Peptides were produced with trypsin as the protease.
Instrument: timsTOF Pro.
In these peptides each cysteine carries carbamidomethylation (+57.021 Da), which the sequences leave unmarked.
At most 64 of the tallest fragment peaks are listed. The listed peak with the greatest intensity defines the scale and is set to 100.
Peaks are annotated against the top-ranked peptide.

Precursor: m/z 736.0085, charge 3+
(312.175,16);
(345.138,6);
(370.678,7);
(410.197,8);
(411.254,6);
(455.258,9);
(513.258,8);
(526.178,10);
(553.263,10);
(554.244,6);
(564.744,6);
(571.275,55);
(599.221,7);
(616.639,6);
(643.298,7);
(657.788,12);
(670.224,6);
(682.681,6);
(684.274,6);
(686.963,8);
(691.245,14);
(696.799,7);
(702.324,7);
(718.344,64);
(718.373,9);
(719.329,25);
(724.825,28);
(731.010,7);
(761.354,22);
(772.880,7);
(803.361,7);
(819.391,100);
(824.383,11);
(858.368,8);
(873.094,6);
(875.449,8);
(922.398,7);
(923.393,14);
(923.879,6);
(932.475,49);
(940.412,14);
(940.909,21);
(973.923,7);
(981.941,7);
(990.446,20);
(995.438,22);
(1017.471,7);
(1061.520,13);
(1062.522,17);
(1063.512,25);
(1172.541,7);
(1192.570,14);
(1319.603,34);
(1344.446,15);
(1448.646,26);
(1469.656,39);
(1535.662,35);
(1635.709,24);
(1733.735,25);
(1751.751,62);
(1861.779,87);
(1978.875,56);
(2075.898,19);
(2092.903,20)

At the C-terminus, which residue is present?
R (arginine).

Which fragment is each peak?
312.175 = y2 +HR; 571.275 = y4 +CV; 718.344 = y5 +F; 819.391 = y6 +T; 410.197 = y6 2+; 932.475 = y7 +L; 1061.520 = y8 +E; 1319.603 = y10 +EE; 1448.646 = y11 +E; 724.825 = y11 2+; 1535.662 = y12 +S; 1751.751 = y14 +DT; 940.412 = y15 2+ +Q; 1978.875 = y16 +V; 2092.903 = y17 +N; 455.258 = b4; 1635.709 = b14; 554.244 = y4-NH3; 1172.541 = y9-H2O; 1733.735 = y14-H2O; 1861.779 = y15-H2O; 2075.898 = y17-NH3; 553.263 = b5-NH3; 345.138 = internal-QDT; 940.909 = y15 2+ isotope; 1062.522 = y8 isotope

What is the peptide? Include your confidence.
INVQDTSEEEELTFCVHR [very strong]

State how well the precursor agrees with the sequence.
By calculation the m/z is 736.0075, which means an error of +1.3 ppm.